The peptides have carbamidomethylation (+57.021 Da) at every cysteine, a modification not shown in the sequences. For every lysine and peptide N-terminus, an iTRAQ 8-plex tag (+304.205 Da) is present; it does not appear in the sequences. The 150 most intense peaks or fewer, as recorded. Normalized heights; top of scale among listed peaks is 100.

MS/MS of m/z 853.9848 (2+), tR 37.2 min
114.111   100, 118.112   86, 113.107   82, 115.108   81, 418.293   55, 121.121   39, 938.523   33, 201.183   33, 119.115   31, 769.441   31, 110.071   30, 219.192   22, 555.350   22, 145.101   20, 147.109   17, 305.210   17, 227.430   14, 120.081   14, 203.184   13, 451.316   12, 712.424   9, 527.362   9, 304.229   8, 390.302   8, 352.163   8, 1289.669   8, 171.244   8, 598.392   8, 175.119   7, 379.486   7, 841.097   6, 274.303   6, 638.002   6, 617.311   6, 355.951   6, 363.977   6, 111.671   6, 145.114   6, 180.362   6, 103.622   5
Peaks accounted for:
ion	m/z
y1 +K	451.316
y2 +F	598.392
y3 +N	712.424
y5 +PE	938.523
y8 +HVD	1289.669
b1 +L	418.293
b2 +H	555.350
b4 +VD	769.441
a1	390.302
a2	527.362
imm(H)	110.071
whole tag	305.210
tag reporter	113.107
tag reporter	114.111
tag reporter	115.108
tag reporter	118.112
tag reporter	119.115
tag reporter	121.121
Ranked matches:
* LHVDPENFK - almost certain
Mods: only the fixed ones
Molecular formula: C64[13C]14H123N19[15N]2O21
Theoretical neutral mass: 1705.9613 Da
Error: -3.6 ppm
Share of listed intensity explained: 74%
Bond coverage: 6 of 8
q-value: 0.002
Precursor neutral mass: 1705.955 Da
Stretches of unproven order: V3-D4, P5-E6

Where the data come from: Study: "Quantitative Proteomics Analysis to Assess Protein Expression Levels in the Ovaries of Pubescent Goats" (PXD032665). Sampled organism(s): Capra hircus. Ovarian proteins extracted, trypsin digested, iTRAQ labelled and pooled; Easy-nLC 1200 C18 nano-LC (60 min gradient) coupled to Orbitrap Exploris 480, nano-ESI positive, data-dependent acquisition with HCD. The sample: strain: Anhui white goat; material: ovary; itraq mix: prepubertal and pubertal ovaries. The digest was prepared with trypsin.